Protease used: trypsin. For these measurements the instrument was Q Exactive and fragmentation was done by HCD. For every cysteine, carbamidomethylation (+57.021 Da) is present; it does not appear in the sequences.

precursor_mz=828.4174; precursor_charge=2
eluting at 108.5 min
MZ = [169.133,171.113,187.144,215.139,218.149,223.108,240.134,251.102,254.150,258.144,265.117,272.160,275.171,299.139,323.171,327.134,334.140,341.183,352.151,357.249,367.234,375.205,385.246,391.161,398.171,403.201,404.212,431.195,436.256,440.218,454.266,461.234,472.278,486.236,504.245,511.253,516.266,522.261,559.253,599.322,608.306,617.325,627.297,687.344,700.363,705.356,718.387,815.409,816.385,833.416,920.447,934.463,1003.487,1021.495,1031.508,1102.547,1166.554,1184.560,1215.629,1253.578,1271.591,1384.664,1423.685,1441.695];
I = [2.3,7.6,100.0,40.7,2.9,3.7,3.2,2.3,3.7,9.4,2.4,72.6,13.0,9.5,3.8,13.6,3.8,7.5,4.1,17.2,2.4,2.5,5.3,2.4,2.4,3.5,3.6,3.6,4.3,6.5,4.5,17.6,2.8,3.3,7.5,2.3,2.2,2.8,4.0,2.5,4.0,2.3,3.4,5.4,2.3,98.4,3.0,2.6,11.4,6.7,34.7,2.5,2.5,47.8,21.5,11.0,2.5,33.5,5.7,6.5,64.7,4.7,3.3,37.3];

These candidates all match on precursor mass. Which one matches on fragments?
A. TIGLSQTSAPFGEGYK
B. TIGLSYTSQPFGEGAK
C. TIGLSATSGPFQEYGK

(B)
Ion types: b and y; matched: 8 for A, 18 for B and 8 for C.

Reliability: almost certain, 99%
Annotation: 171.113 [IG internal]; 187.144 [a2]; 215.139 [b2]; 218.149 [y2]; 223.108 [SY-CO internal]; 251.102 [SY internal]; 254.150 [b3-H2O]; 258.144 [y3-NH3]; 265.117 [YT internal]; 272.160 [b3]; 275.171 [y3]; 334.140 [FGE internal]; 352.151 [SYT internal]; 357.249 [a4]; 367.234 [b4-H2O]; 385.246 [b4]; 391.161 [FGEG internal]; 404.212 [y4]; 431.195 [PFGE internal]; 454.266 [b5-H2O]; 461.234 [y5]; 472.278 [b5]; 511.253 [y10++]; 559.253 [PFGEGA internal]; 608.306 [y6]; 617.325 [b6-H2O]; 627.297 [y12-H2O++]; 687.344 [y7-H2O]; 705.356 [y7]; 815.409 [y8-H2O]; 816.385 [y8-NH3]; 833.416 [y8]; 920.447 [y9]; 1003.487 [y10-H2O]; 1021.495 [y10]; 1031.508 [b10-NH3]; 1166.554 [y11-H2O]; 1184.560 [y11]; 1253.578 [y12-H2O]; 1271.591 [y12]; 1384.664 [y13]; 1423.685 [y14-H2O]; 1441.695 [y14]